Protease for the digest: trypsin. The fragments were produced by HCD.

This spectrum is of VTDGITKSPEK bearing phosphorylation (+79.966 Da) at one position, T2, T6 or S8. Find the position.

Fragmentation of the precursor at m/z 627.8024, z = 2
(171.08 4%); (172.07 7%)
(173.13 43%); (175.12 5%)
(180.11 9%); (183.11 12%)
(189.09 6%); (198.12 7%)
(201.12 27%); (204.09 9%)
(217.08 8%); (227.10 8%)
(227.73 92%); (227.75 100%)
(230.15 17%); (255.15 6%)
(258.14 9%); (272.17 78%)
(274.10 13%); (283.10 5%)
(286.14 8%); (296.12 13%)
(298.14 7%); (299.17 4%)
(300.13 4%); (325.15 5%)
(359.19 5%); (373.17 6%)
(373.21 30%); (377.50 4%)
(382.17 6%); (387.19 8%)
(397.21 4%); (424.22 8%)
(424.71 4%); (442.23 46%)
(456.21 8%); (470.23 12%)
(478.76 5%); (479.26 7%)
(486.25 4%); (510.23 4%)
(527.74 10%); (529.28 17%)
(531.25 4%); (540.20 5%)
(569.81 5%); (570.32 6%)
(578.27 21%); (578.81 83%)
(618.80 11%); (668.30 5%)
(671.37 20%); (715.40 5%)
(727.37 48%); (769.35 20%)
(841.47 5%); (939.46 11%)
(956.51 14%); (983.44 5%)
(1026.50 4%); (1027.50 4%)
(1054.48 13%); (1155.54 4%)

The site is S8: VTDGITKS(ph)PEK. Placement on S8 fits y4 at 540.20, y5 at 668.30 and b7 at 715.40; placement on T6 does not. Fits S8, not T2: b2 at 201.12, y6 at 769.35 and y9 at 1054.48.

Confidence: high
What each peak is: y3 (373.21), y4 (540.20), y5 (668.30), y6 (769.35), y8 (939.46), y8++ (470.23), y9 (1054.48), y9++ (527.74), y10 (1155.54), y10++ (578.27), b2 (201.12), b4 (373.17), b5 (486.25), b7 (715.40), y2-H2O (258.14), y4-H3PO4 (442.23), y5-H3PO4 (570.32), y6-H3PO4 (671.37), y8-H3PO4 (841.47), y9-H3PO4 (956.51), y9-H3PO4++ (478.76), y10-H3PO4++ (529.28), b2-H2O (183.11), b3-H2O (298.14), a2 (173.13), precursor-H3PO4++ (578.81), precursor-H2O++ (618.80), internal TD-CO (189.09), internal TD (217.08), internal PE (227.10), internal TK (230.15), internal TDG (274.10), internal DGI (286.14), internal TDGI (387.19)